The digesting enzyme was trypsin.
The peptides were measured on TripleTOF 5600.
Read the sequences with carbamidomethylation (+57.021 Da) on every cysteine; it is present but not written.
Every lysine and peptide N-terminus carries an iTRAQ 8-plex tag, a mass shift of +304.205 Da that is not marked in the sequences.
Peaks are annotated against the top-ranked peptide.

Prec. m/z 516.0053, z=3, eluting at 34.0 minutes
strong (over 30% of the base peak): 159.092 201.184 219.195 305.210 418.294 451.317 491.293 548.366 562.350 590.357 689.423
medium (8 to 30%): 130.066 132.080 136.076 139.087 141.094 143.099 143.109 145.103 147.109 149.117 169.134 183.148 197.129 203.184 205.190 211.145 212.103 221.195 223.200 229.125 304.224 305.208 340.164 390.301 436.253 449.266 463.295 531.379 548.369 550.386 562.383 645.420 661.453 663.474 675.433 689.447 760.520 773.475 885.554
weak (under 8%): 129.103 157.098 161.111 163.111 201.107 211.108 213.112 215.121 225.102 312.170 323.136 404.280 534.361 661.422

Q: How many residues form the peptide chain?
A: 8 amino acid residues.

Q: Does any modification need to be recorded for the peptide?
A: No, none.

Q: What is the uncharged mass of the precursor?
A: A neutral mass of 1544.994 Da follows from (m/z − 1.00728) × 3.

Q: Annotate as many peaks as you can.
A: y1 +K at 451.317; y2 +P at 548.369; y3 +L at 661.453; y4 +V at 760.520; b1 +W at 491.293; b2 +V at 590.357; b3 +V at 689.423; b5 +PV at 885.554; a1 at 463.295; immonium W at 159.092; tag ion at 305.210

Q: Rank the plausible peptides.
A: WVVPVLPK
Conf.: very strong, 99%